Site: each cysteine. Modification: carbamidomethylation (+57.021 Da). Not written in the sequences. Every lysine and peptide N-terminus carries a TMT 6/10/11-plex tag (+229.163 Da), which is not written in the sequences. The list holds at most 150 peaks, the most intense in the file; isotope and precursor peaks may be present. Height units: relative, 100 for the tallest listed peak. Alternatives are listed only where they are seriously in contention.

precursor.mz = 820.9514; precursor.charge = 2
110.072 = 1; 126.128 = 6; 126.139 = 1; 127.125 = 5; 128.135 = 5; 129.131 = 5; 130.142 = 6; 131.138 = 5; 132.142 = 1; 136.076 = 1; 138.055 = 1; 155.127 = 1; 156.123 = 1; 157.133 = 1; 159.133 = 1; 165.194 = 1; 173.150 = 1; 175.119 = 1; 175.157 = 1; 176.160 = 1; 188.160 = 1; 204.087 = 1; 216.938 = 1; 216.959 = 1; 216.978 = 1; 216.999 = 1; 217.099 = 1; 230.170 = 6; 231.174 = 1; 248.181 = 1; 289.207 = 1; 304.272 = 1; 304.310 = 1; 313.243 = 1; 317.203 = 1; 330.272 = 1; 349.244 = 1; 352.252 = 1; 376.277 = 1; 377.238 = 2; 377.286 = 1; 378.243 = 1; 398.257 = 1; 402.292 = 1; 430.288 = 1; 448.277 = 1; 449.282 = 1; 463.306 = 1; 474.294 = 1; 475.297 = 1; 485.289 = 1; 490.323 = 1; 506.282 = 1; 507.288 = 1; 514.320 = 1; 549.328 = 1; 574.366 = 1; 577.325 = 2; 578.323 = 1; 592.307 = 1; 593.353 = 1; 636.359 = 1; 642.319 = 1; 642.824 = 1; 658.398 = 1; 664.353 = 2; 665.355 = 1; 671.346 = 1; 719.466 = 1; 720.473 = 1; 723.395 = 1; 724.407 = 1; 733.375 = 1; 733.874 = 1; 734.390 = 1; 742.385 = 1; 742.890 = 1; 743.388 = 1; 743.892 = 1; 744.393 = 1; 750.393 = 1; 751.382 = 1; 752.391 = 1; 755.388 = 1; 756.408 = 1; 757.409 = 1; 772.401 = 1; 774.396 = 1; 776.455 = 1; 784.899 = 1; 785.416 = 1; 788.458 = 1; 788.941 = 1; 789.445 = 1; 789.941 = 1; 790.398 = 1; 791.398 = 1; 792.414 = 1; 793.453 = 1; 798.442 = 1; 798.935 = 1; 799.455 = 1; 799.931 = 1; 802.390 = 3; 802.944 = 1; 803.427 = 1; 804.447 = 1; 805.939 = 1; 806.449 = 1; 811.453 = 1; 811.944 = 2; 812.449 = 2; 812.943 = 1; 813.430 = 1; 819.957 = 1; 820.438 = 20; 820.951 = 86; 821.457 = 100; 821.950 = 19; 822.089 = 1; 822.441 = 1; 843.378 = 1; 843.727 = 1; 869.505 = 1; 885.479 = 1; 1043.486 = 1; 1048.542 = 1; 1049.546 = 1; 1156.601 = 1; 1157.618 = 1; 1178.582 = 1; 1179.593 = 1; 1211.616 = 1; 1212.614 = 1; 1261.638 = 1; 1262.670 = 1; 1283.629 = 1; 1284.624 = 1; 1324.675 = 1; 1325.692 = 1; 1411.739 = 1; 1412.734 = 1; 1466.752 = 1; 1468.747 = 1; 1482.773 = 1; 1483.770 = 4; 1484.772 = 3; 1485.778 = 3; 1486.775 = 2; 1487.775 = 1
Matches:
1. SIYYITGESK with a sodium ion in place of a proton (+21.982 Da); the site is not settled | 0.90
Observed mass: 1639.888 Da
Marked peaks: precursor^2+ M+1 (821.457); precursor^2+ (820.951); tag ion (230.170); reporter (126.128); reporter (130.142); reporter (131.138); reporter (127.125); reporter (128.135); reporter (129.131); precursor-H2O^2+ (811.944); precursor-H2O^2+ M+1 (812.449); y1 (376.277); b1 (317.203); y8 (1211.616); y2 (463.306); precursor-H2O^2+ M+2 (812.943); b2 (430.288); y8 M+1 (1212.614); b3 (593.353); b4 (756.408); tag ion M+1 (231.174); b8 (1178.582); y7 (1048.542); y9 (1324.675); a2 (402.292); b8 M+1 (1179.593); a1 (289.207); y6 (885.479); y5 (772.401); y5-NH3 (755.388); reporter M+1 (132.142); immonium Y (136.076); y4 (671.346); b5 (869.505); b4 M+1 (757.409); y7 M+1 (1049.546)

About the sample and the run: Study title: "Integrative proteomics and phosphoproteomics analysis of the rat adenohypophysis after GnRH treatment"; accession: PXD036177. The sample is from Rattus norvegicus. Proteolysis: trypsin. Measured on Q Exactive HF (HCD).